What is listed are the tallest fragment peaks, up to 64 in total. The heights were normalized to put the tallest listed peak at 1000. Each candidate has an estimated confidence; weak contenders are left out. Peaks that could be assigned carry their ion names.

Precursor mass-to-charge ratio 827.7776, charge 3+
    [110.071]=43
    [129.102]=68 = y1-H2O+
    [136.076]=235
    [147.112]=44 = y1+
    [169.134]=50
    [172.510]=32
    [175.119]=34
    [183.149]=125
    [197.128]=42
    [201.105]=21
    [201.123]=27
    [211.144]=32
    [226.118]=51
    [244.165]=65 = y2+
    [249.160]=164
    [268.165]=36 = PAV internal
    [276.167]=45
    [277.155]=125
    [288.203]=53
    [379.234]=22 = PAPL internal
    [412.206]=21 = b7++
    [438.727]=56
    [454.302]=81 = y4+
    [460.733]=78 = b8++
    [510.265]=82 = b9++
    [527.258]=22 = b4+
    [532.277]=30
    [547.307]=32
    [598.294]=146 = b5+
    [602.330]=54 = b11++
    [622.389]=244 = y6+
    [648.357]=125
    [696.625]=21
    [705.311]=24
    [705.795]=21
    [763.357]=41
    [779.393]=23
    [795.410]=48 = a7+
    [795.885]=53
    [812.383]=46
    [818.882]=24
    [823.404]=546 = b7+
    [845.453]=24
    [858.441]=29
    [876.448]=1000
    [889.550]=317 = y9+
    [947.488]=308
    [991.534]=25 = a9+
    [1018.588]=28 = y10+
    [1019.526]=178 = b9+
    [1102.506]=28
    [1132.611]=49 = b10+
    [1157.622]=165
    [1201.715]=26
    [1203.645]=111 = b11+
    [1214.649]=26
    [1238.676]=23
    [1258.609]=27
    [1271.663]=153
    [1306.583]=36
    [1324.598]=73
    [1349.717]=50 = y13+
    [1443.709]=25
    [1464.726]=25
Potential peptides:
1) [Carbamidomethyl]-RSPEAPQPVIAMEEPAVPAPLPK: 50%
2) RSPE[Carbamidomethyl]APQPVIAMEEPAVPAPLPK: 20%
Positional isomers that this scan does not fully resolve.
Measured neutral mass: 2480.311 Da

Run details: The origin of the sample is Homo sapiens. The sample: strain: Jurkat T cells with Raji B cells; material: cell lysate; extract: Strep-Tactin affinity purification of PD-1 complexes. Enzyme: trypsin. Instrument of acquisition: Orbitrap Fusion Lumos. Fragment m/z values are singly charged equivalents where a charge could be assigned, and as recorded otherwise.